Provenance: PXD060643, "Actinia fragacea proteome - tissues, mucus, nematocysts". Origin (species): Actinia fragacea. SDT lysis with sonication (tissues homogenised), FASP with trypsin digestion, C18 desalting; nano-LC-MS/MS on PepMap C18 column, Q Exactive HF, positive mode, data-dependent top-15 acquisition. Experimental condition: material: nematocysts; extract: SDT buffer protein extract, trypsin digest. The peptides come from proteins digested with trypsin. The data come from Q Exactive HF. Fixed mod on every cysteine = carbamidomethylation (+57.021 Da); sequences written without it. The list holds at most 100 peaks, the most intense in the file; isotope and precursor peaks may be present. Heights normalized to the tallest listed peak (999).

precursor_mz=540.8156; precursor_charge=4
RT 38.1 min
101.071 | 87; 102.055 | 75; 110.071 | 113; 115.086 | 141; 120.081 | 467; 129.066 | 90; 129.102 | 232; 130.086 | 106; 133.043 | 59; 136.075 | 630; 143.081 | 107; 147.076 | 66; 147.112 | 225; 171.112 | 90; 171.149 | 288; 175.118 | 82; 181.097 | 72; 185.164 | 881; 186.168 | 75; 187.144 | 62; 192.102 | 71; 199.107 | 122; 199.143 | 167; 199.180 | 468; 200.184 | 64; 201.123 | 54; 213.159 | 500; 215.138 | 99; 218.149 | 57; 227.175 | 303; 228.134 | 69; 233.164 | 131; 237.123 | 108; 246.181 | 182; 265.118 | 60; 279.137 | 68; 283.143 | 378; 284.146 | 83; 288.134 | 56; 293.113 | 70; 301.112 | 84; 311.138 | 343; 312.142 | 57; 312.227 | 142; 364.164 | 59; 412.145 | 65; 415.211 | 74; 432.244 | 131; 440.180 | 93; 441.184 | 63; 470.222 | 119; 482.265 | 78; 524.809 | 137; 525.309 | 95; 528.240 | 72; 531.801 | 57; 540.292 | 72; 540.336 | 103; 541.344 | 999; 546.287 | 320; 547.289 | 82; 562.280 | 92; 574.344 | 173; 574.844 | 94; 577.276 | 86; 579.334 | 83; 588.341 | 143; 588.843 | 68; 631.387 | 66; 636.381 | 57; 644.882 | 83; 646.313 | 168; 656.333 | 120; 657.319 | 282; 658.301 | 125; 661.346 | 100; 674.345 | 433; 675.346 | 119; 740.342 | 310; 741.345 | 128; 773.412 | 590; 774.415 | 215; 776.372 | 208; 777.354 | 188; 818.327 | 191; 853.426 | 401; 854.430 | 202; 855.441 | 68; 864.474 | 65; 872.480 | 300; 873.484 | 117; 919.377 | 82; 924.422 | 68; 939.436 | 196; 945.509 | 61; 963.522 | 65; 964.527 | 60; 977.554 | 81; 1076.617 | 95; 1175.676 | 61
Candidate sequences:
  IVVITHGKEPTIVVQNGEVK [0.99]
Modifications: none
Elemental formula: C97H166N26O29
Calculated monoisotopic mass: 2159.2314 Da
Mass error: +0.9 ppm
Explained intensity: 36%
Protein match: Adenosine kinase (LOC116298541, A0A6P8IBL1)
Location: 267-286
Stretches of unproven order: I1-V2, I4-T11, G17-E18
Assignments: y1 (147.112); y2 (246.181); y4 (432.244); y5 (546.287); y6 (674.345); y7 (773.412); y8 (872.480); b2 (213.159); b3 (312.227); b11 (1175.676); b11²⁺ (588.341); b12²⁺ (644.882); y1-H2O (129.102); y1-NH3 (130.086); y6-H2O (656.333); y6-NH3 (657.319); b11-H2O²⁺ (579.334); a2 (185.164); int(NGE) (301.112); imm(Q) (101.071); imm(E) (102.055); imm(H) (110.071); a2 13C (186.168); y5 13C (547.289); b11²⁺ 13C (588.843); y6 13C (675.346); y7 13C (774.415); y8 13C (873.484)
Apparently also in the isolation window: YTCFFCGK (2+), giving b2 (265.118); y3 (364.164); y5 (658.301); y6 (818.327); y7 (919.377)